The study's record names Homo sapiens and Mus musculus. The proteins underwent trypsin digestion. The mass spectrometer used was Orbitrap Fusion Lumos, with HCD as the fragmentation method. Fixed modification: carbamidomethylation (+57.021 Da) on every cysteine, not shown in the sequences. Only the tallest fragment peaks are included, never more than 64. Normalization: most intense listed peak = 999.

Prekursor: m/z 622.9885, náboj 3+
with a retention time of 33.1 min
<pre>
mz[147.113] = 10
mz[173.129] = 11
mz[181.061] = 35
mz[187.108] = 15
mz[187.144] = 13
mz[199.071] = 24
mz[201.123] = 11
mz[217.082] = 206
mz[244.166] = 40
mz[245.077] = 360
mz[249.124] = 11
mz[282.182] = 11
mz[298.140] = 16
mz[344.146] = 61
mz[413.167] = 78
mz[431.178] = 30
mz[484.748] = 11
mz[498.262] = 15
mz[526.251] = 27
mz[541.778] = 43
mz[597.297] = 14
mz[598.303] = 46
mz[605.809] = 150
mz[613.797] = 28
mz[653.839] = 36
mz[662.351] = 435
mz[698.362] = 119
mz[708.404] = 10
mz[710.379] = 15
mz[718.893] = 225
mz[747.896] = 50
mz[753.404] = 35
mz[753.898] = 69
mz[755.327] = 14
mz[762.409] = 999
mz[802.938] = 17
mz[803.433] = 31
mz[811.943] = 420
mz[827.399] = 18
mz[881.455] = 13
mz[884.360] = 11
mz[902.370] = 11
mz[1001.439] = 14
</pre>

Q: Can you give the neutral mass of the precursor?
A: Applying (m/z − 1.00728) × 3 yields 1865.944 Da.

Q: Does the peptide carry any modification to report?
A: Modifications to report: none.

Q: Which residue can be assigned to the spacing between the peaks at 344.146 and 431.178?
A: The gap comes to 87.032. The residue that fits is serine (S), residue mass 87.032.

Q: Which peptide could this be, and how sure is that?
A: DEVSIIQSMGYRNRAK 0.99

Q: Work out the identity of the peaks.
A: y(1) (147.113), internal-VS (187.108), y(2)-NH3 (201.123), a(2) (217.082), b(2) (245.077), b(3) (344.146), b(4)-H2O (413.167), b(4) (431.178), y(8)++ (498.262), b(5)-H2O (526.251), y(9)++ (541.778), y(10)-NH3++ (597.297), y(10)++ (605.809), y(11)-NH3++ (653.839), y(11)++ (662.351), y(12)-NH3++ (710.379), y(12)++ (718.893), y(13)-H2O++ (753.404), y(13)-NH3++ (753.898), y(13)++ (762.409), y(14)-H2O++ (802.938), y(14)-NH3++ (803.433), y(14)++ (811.943)